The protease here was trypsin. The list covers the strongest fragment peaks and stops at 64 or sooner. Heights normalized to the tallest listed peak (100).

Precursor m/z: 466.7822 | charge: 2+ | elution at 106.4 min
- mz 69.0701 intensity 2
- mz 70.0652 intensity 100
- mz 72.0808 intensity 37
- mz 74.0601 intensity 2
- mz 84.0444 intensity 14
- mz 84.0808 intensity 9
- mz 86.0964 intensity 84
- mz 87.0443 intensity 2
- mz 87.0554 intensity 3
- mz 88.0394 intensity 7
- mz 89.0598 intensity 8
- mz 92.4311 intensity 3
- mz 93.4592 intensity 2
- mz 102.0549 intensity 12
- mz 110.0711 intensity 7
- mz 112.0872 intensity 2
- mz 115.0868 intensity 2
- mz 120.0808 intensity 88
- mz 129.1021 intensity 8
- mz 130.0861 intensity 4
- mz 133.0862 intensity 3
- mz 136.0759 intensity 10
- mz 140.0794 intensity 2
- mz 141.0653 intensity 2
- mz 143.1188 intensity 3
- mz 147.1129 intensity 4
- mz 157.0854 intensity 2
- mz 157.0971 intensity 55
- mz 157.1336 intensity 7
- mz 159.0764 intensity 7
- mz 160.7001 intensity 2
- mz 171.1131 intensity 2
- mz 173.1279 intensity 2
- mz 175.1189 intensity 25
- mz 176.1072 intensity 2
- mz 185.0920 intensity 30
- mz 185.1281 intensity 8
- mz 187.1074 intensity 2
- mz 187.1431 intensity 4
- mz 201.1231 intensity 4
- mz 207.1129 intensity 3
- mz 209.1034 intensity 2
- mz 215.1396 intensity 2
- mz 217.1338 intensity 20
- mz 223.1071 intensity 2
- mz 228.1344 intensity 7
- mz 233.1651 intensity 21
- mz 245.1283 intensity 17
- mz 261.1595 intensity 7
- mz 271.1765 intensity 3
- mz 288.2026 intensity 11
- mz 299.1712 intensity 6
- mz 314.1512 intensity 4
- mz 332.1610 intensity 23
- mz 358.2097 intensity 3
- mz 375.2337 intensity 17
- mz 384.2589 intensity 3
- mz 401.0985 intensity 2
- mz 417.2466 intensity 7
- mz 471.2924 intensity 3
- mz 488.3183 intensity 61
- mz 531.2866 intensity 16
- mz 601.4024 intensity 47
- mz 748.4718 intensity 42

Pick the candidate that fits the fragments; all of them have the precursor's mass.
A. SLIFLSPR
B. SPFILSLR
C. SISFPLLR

SPFILSLR, labeled B.

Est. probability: 0.99
Fragment ions: imm. P = 70.0652, imm. L/I = 86.0964, imm. R-17 = 112.0872, imm. F = 120.0808, a2 = 157.0971, int LS-28 = 173.1279, y1 = 175.1189, b2 = 185.0920, int LS = 201.1231, int PF-28 = 217.1338, int FI-28 = 233.1651, int PF = 245.1283, int FI = 261.1595, y2-17 = 271.1765, y2 = 288.2026, b3-18 = 314.1512, b3 = 332.1610, y3-17 = 358.2097, y3 = 375.2337, y4-17 = 471.2924, y4 = 488.3183, y5 = 601.4024, y6 = 748.4718